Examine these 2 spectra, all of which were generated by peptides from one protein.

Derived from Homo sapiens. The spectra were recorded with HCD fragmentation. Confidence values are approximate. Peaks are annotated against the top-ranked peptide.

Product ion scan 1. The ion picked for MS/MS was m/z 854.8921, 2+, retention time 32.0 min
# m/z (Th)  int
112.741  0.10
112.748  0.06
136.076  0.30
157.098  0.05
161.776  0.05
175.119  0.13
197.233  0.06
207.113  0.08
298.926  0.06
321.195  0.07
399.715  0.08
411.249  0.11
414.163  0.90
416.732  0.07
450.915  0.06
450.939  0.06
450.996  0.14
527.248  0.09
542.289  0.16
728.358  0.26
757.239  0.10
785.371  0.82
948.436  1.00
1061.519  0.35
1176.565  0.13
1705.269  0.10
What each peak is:
y1 +R: 175.12
y3 +HV: 411.25
y4 +M: 542.29
y6 +GE: 728.36
y7 +G: 785.37
y8 +Y: 948.44
y9 +I: 1061.52
y10 +D: 1176.57
a2: 207.11
int. PSND: 414.16
int. PSNDI: 527.25
Imm-Y: 136.08
Peptide candidates:
* YAPSNDIYGGEMHVR, probability 99%

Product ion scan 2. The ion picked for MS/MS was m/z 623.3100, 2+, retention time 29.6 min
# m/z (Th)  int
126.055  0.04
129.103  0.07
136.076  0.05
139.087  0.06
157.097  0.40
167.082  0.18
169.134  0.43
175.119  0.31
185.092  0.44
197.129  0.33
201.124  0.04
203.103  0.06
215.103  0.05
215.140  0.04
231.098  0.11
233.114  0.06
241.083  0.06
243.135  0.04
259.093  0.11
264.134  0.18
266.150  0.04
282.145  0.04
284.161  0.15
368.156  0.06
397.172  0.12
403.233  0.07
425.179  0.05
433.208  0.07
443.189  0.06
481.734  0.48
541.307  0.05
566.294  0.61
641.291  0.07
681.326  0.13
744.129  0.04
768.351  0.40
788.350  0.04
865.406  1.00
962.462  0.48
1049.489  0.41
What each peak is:
y1 +R: 175.12
y3 +VE: 403.23
y4 +Y: 566.29
y5 +D: 681.33
y6 +S: 768.35
y7 +P: 865.41
y7 2+: 433.21
y8 +P: 962.46
y8 2+: 481.73
y9 +S: 1049.49
b2 +VP: 197.13
b3 +S: 284.16
b3-H2O: 266.15
a2: 169.13
int. PS-CO: 157.10
int. PS-H2O: 167.08
int. PS: 185.09
int. PSP-H2O: 264.13
int. PSP: 282.15
int. PPSD: 397.17
Imm-Y: 136.08
Peptide candidates:
* VPSPPSDYVER, probability 99%

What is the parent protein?
Occludin (OCLN, Q16625).

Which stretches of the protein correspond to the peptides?
YAPSNDIYGGEMHVR (22-36), VPSPPSDYVER (308-318).

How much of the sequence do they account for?
Coverage = 26/522 residues = 5%.